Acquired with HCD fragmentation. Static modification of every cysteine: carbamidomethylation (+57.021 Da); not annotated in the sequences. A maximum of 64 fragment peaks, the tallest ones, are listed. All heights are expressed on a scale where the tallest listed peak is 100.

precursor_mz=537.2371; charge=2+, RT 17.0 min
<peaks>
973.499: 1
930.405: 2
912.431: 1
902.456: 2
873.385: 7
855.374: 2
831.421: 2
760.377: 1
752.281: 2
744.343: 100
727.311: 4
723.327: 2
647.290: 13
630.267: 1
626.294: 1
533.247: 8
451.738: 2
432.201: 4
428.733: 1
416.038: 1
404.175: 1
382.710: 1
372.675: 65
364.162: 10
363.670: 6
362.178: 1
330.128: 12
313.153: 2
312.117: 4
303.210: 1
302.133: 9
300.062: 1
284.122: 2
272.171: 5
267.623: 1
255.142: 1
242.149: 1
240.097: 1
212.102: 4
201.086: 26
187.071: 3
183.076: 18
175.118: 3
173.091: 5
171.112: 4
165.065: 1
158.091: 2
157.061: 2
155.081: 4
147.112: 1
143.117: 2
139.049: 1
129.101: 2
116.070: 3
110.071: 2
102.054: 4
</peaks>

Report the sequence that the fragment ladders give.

With a charge of 2+, the precursor at m/z 537.2371 amounts to 1072.460 Da as a neutral molecule.

y ladder from the C-terminus, baseline water + proton = 19.018:
y1 175.118: +156.100 = R
y2 272.171: +97.053 = P
y3 432.201: +160.030 = C(+57.02)
y4 533.247: +101.046 = T
y5 647.290: +114.043 = N
y6 744.343: +97.053 = P
y7 873.385: +129.042 = E
y8 930.405: +57.020 = G
MH+ exceeds the last y ion by 143.06, corresponding to T with the terminal +42.01

Beginning at a proton (1.007), read the b ions from the N-terminus:
b2 201.086: +200.079 = a gap that could be A + E
b3 330.128: +129.042 = E

The matched peptide reads [Acetyl]-TGEPNTCPR and has a calculated mass of 1072.461 Da.

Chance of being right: 99%
Fragment annotation: y1+ 175.12, y2+ 272.17, y3+ 432.20, y4+ 533.25, y5+ 647.29, y6+ 744.34, y6++ 372.68, y7+ 873.39, y8+ 930.41, b2+ 201.09, b3+ 330.13, y1-NH3+ 158.09, y2-NH3+ 255.14, y5-NH3+ 630.27, y6-NH3+ 727.31, y6-H2O++ 363.67, y6-NH3++ 364.16, y7-H2O+ 855.37, b2-H2O+ 183.08, b3-H2O+ 312.12, a1+ 116.07, a2+ 173.09, a3+ 302.13, int GE 187.07, int PN 212.10, int GEP 284.12, imm E 102.05